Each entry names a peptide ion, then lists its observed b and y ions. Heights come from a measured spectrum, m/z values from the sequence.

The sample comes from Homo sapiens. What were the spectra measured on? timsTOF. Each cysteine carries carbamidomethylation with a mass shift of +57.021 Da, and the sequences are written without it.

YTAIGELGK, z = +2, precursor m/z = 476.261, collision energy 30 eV
> 317.218 <55> [y3]
> 336.155 <100> [b3]
> 503.282 <48> [y5]
> 616.366 <67> [y6]
> 687.404 <50> [y7]
> 788.451 <86> [y8]

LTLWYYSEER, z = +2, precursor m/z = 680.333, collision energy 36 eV
> 304.162 <74> [y2]
> 433.204 <26> [y3]
> 514.302 <65> [b4]
> 520.236 <57> [y4]
> 677.366 <40> [b5]
> 683.299 <94> [y5]
> 846.363 <100> [y6]
> 927.461 <37> [b7]
> 1032.442 <43> [y7]
> 1056.504 <37> [b8]
> 1145.526 <53> [y8]
> 1246.574 <16> [y9]

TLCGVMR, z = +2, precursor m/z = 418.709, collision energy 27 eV
> 405.228 <98> [y3]
> 462.249 <100> [y4]
> 531.260 <85> [b5]
> 622.280 <77> [y5]
> 735.364 <33> [y6]

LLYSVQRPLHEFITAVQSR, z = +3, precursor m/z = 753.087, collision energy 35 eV
> 390.239 <100> [b3]
> 477.271 <83> [b4]
> 489.278 <57> [y4]
> 560.315 <92> [y5]
> 576.339 <80> [b5]
> 604.351 <97> [b10++]
> 661.363 <40> [y6]
> 668.872 <90> [b11++]
> 742.406 <77> [b12++]
> 774.447 <92> [y7]
> 860.499 <40> [b7]
> 890.995 <48> [y15++]
> 921.515 <26> [y8]
> 934.510 <94> [y16++]
> 934.525 <86> [b16++]
> 1016.042 <50> [y17++]
> 1050.558 <12> [y9]

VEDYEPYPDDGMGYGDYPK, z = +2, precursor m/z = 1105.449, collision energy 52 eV
> 244.166 <94> [y2]
> 344.145 <89> [b3]
> 407.229 <26> [y3]
> 507.209 <66> [b4]
> 522.256 <28> [y4]
> 579.277 <17> [y5]
> 636.251 <100> [b5]
> 733.304 <51> [b6]
> 799.362 <36> [y7]
> 896.367 <26> [b7]
> 930.403 <27> [y8]
> 987.424 <43> [y9]
> 993.420 <15> [b8]
> 1102.451 <37> [y10]
> 1108.447 <53> [b9]
> 1217.478 <41> [y11]
> 1223.474 <29> [b10]
> 1314.531 <36> [y12]
> 1468.557 <33> [b13]
> 1477.594 <16> [y13]
> 1574.647 <14> [y14]
> 1631.621 <15> [b14]